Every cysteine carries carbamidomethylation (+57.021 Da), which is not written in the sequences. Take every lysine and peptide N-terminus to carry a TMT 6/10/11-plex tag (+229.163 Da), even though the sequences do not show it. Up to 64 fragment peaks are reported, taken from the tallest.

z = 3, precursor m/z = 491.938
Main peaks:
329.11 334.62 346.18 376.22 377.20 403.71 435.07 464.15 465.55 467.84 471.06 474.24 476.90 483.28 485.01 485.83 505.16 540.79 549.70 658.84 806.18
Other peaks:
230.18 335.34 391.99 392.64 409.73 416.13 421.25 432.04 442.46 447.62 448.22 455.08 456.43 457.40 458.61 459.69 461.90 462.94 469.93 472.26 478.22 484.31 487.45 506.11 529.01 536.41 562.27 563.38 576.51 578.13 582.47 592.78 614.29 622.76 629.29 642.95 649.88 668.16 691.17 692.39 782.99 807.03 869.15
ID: GQYLDYEK
Posterior probability: 0.98
Theoretical neutral mass: 1472.7917 Da
Explained intensity: 36%
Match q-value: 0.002
Observed mass: 1472.792 Da
Residues whose order the peaks leave open: G1-Y3
Peak annotations:
y3 2+	334.62
b4 2+	346.18
y1	376.22
y4 2+	391.99
b5 2+	403.71
b6 2+	485.01
y2	505.16
y2 13C	506.11
b7-H2O 2+	540.79
b7 2+	549.70
b3	578.13
y3	668.16
b4	691.17
b5	806.18
b5 13C	807.03

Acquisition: The sample was sourced from Mus musculus. The proteins had been digested by trypsin. Fragmentation: CID. Fragments were measured at unit resolution, so match them within 0.5 m/z.